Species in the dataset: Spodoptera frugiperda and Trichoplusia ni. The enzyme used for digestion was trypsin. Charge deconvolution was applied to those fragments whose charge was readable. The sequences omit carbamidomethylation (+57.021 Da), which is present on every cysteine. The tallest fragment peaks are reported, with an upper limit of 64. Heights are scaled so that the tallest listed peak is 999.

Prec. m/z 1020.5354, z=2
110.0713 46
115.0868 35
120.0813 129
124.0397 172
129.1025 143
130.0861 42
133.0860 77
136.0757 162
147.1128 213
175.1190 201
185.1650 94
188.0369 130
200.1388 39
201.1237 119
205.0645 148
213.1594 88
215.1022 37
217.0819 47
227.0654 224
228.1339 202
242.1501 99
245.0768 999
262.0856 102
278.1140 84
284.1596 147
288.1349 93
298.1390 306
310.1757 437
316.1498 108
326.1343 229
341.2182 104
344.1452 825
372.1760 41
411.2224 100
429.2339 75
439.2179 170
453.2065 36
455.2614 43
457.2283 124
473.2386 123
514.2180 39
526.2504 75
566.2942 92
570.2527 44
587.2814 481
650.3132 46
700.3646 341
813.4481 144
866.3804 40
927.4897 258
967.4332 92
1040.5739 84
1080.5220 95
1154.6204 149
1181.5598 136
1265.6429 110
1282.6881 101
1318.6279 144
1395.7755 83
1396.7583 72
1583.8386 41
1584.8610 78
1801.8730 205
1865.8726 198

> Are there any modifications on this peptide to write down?
No.

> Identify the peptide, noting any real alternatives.
1. EDVISTLQNLNLINYYK | 99%

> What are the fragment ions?
147.1128 [y1]; 310.1757 [y2]; 473.2386 [y3]; 587.2814 [y4]; 700.3646 [y5]; 813.4481 [y6]; 927.4897 [y7]; 1040.5739 [y8]; 1154.6204 [y9]; 1282.6881 [y10]; 1583.8386 [y13]; 245.0768 [b2]; 344.1452 [b3]; 457.2283 [b4]; 129.1025 [y1-18]; 130.0861 [y1-17]; 570.2527 [y4-17]; 1265.6429 [y10-17]; 227.0654 [b2-18]; 326.1343 [b3-18]; 439.2179 [b4-18]; 526.2504 [b5-18]; 217.0819 [a2]; 316.1498 [a3]; 429.2339 [a4]; 185.1650 [internal-VI-28]; 200.1388 [internal-NL-28]; 201.1237 [internal-IS]; 213.1594 [internal-VI]; 215.1022 [internal-DV]; 228.1339 [internal-NL]; 242.1501 [internal-LQ]; 278.1140 [internal-NY]; 341.2182 [internal-LNL]; 455.2614 [internal-NLNL]; 136.0757 [imm. Y]

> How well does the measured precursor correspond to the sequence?
Theory gives m/z 1020.5360; the error is then -0.6 ppm.

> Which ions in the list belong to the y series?
y1, y2, y3, y4, y5, y6, y7, y8, y9, y10 and y13.

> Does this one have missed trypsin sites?
No missed sites.